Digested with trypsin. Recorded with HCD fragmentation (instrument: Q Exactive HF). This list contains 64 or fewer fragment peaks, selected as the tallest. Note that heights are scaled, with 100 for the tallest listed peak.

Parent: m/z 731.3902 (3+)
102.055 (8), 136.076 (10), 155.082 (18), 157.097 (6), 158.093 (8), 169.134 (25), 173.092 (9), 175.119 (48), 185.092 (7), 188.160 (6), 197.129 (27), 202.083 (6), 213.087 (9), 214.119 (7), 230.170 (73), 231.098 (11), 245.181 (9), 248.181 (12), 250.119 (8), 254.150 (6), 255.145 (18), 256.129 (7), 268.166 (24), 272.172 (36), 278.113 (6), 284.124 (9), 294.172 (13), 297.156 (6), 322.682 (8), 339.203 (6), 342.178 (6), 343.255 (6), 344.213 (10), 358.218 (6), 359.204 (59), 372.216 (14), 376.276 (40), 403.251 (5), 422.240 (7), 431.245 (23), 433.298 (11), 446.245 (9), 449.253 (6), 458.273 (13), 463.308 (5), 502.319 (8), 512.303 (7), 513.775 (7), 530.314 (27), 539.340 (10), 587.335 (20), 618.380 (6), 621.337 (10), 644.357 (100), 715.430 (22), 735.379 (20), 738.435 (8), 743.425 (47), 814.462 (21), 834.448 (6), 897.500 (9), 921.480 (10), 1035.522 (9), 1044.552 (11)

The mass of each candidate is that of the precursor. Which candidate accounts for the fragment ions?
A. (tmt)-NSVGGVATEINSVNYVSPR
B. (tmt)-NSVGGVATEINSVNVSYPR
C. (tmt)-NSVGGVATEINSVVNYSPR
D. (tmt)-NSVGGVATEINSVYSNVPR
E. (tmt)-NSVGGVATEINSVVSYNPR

Candidate A. b and y ions that find a matching peak: 17 for A, 15 for B, 15 for C, 14 for D and 14 for E.

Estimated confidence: high, 99%
Ion assignments: 175.119 (y(1)), 272.172 (y(2)), 359.204 (y(3)), 458.273 (y(4)), 621.337 (y(5)), 735.379 (y(6)), 834.448 (y(7)), 921.480 (y(8)), 1035.522 (y(9)), 344.213 (b(1)), 431.245 (b(2)), 530.314 (b(3)), 587.335 (b(4)), 644.357 (b(5)), 743.425 (b(6)), 814.462 (b(7)), 1044.552 (b(9)), 158.093 (y(1)-NH3), 255.145 (y(2)-NH3), 342.178 (y(3)-NH3), 512.303 (b(3)-H2O), 897.500 (b(8)-H2O), 403.251 (a(2)), 502.319 (a(3)), 715.430 (a(6)), 155.082 (int AT-H2O), 157.097 (int VG), 173.092 (int AT), 185.092 (int SP), 202.083 (int NS), 213.087 (int TE-H2O), 214.119 (int VN), 231.098 (int TE), 250.119 (int NY-CO), 278.113 (int NY), 102.055 (immonium E), 136.076 (immonium Y), 230.170 (tag ion)